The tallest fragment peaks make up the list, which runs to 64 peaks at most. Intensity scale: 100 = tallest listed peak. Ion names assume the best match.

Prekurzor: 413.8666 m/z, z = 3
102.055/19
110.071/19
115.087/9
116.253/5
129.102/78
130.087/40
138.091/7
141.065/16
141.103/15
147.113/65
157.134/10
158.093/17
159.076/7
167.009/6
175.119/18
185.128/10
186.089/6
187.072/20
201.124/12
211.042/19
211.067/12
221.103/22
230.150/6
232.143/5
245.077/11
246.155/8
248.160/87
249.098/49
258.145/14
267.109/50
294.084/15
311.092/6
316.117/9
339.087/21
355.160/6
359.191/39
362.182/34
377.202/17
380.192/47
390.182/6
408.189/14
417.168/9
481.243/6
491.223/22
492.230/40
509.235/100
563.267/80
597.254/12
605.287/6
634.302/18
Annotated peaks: 102.055: a1; 110.071: imm H; 129.102: y1-H2O; 130.087: y1-NH3; 147.113: y1; 159.076: int(AD-CO); 187.072: int(AD); 230.150: y2-H2O; 245.077: int(DE); 248.160: y2; 249.098: b2-H2O; 267.109: b2; 355.160: int(PAAD); 359.191: y3-H2O; 362.182: b3-H2O; 377.202: y3; 380.192: b3; 408.189: prec-NH3+++; 481.243: a4; 491.223: b4-H2O; 492.230: y4; 509.235: b4; 563.267: y5; 634.302: y6
Plausible peptides: {"EHLEPAADETK": "near certain"}
Intensity explained: 75%
Bonds covered: 9 of 10
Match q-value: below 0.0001
Protein's organism: Bacillus subtilis
Neutral mass: 1238.578 Da

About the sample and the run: The origin of the sample is Bacillus subtilis subsp. subtilis str. 168. Sample details: strain: 168. For digestion, trypsin was used. The experiment used Q Exactive as its mass spectrometer.